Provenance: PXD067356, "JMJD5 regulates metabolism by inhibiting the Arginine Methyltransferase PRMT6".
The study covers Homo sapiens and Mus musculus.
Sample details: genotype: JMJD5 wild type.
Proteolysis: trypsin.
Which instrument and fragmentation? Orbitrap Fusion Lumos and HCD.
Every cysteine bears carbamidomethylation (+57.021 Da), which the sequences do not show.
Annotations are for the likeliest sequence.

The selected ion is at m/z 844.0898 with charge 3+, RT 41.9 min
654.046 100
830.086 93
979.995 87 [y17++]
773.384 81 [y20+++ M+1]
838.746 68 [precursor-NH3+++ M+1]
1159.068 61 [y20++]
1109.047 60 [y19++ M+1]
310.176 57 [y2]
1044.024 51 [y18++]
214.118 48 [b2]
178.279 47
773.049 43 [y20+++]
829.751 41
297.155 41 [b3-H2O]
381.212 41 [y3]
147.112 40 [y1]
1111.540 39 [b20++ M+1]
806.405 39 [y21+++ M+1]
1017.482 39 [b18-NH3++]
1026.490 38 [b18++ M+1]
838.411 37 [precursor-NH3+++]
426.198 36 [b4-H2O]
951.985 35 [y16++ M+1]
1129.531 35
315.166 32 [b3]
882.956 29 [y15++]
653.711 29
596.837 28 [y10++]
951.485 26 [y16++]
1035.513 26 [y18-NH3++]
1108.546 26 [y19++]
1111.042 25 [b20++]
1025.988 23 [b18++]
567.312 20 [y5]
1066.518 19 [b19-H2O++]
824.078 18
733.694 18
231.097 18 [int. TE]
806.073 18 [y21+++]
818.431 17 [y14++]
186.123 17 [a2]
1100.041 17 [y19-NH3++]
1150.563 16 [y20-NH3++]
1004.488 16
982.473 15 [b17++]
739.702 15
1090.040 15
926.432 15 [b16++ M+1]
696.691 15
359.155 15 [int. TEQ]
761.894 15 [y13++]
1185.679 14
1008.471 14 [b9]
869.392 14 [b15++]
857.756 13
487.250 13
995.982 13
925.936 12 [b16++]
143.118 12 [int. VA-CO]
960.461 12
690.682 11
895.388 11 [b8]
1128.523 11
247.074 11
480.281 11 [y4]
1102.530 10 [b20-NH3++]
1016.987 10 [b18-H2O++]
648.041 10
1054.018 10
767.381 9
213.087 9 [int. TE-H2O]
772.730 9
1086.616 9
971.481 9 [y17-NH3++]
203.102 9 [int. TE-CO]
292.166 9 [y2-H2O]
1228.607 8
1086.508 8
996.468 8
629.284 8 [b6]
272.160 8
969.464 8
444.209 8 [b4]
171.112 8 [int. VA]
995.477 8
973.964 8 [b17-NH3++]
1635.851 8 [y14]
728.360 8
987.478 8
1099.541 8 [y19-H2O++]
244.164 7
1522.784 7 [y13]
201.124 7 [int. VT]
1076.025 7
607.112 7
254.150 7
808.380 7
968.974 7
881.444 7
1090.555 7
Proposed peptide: [Carbamyl]-AVTEQGHELSNEERNLLSVAYK
Assignment confidence: moderate, 80%
Not ruled out: none
Precursor neutral mass: 2529.248 Da